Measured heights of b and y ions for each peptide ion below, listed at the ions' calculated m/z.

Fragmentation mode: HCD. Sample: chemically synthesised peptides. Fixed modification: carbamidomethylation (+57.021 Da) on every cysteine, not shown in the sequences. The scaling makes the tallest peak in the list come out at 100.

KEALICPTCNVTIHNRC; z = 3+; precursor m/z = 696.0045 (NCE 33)
179.048 100 y1
258.145 6 b2
293.629 8 y4++
335.150 8 y2
442.266 10 b4
449.193 14 y3
555.350 13 b5
586.251 29 y4
587.266 8 y9++
637.790 5 y10++
686.316 18 y11++
699.336 16 y5
715.381 14 b6
800.383 35 y6
819.411 10 b14++
899.452 11 y7
979.456 15 y16++
1013.495 7 y8
1173.525 6 y9
1371.626 11 y11

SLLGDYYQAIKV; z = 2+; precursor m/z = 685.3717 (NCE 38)
201.123 100 b2
246.181 69 y2
314.207 4 b3
359.265 11 y3
430.302 16 y4
486.256 3 b5
558.361 13 y5
721.424 15 y6
812.383 5 b7
884.488 9 y7
999.515 4 y8
1056.536 30 y9
1169.620 9 y10

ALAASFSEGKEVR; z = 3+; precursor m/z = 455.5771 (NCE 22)
175.119 1 y1
185.128 15 b2
256.166 3 b3
274.187 2 y2
294.677 1 y5++
327.203 1 b4
402.714 1 y7++
403.230 1 y3
476.248 3 y8++
519.764 11 y9++
531.325 1 y4
546.272 1 b11++
555.283 19 y10++
588.346 1 y5
590.801 100 y11++
647.344 3 y12++
648.335 1 b7
717.389 1 y6
804.421 2 y7
951.489 1 y8
1038.521 1 y9

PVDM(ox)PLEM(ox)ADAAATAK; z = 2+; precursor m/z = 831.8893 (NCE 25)
147.113 21 y1
197.128 28 b2
218.150 16 y2
312.155 46 b3
319.198 24 y3
390.235 14 y4
459.191 99 b4
532.309 22 y6
602.798 51 y12++
676.315 25 y13++
733.829 27 y14++
798.370 15 b7
865.408 26 y9
994.451 26 y10
1204.588 100 y12
1466.650 18 y14

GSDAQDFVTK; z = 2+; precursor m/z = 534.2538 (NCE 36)
145.061 53 b2
147.113 37 y1
248.160 100 y2
260.088 74 b3
331.125 11 b4
347.229 32 y3
369.195 5 y6++
494.297 41 y4
609.324 62 y5
737.383 51 y6
808.420 43 y7
923.447 34 y8

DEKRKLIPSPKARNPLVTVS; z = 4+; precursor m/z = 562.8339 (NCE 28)
106.050 25 y1
205.118 10 y2
245.077 1 b2
306.166 1 y3
385.730 1 b6++
442.272 6 b7++
455.273 1 b12+++
507.307 21 b13+++
529.273 2 b4
534.314 5 b9++
615.367 10 b16+++
615.371 10 y6
648.390 26 b17+++
682.072 89 b18+++
682.406 100 b12++
683.396 2 y13++
715.095 25 b19+++
883.536 2 b7
972.081 1 b17++
1022.605 2 b18++

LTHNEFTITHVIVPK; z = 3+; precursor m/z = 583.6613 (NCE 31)
147.113 15 y1
215.139 9 b2
244.166 100 y2
343.234 13 y3
346.726 20 y6++
352.198 11 b3
397.250 12 y7++
422.203 5 b7++
453.792 3 y8++
456.318 11 y4
466.241 4 b4
504.316 3 y9++
529.269 4 b9++
555.386 16 y5
577.850 5 y10++
595.283 7 b5
597.799 38 b10++
642.372 2 y11++
647.333 64 b11++
692.445 17 y6
699.393 14 y12++
703.875 31 b12++
742.352 10 b6
753.409 13 b13++
767.922 12 y13++
793.493 17 y7
843.400 20 b7
906.577 3 y8
956.484 6 b8
1007.625 4 y9
1057.531 10 b9
1194.590 2 b10
1293.659 2 b11

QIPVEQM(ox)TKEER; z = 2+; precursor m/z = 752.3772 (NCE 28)
175.119 2 y1
242.150 11 b2
304.162 5 y2
433.204 2 y3
533.745 3 y8++
631.806 100 y10++
662.347 2 y5
688.348 4 y11++
809.382 2 y6
937.441 4 y7
1066.483 5 y8
1165.552 2 y9
1262.604 37 y10